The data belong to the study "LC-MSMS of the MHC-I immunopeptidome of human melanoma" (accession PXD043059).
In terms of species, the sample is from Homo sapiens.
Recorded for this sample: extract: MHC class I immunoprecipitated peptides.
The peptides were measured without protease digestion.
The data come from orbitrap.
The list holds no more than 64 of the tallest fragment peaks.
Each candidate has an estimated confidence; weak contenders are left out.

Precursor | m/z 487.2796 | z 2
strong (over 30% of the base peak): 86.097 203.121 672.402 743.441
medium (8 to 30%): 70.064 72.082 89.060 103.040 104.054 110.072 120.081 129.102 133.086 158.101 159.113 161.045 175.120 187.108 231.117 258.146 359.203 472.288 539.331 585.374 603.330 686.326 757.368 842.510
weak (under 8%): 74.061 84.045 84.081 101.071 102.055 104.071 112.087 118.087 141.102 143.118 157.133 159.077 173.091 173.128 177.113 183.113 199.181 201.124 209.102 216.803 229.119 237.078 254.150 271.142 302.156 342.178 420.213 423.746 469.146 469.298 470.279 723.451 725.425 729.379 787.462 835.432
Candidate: MVASTRLPV, 95%
Elemental formula: C42H76N12O12S | Mass error: +2.1 ppm | Bonds covered: 5 of 8 | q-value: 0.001 | Source protein: E1A-binding protein p400 (EP400, Q96L91) | Taxon: Homo sapiens
Matched peaks: 118.09 -> y_1; 585.37 -> y_5; 672.40 -> y_6; 743.44 -> y_7; 842.51 -> y_8; 231.12 -> b_2; 302.16 -> b_3; 725.43 -> y_7-18; 203.12 -> a_2; 159.08 -> internal AS; 258.15 -> internal VAS; 70.06 -> imm(P); 72.08 -> imm(V); 74.06 -> imm(T); 86.10 -> imm(L/I); 104.05 -> imm(M); 112.09 -> imm(R-17)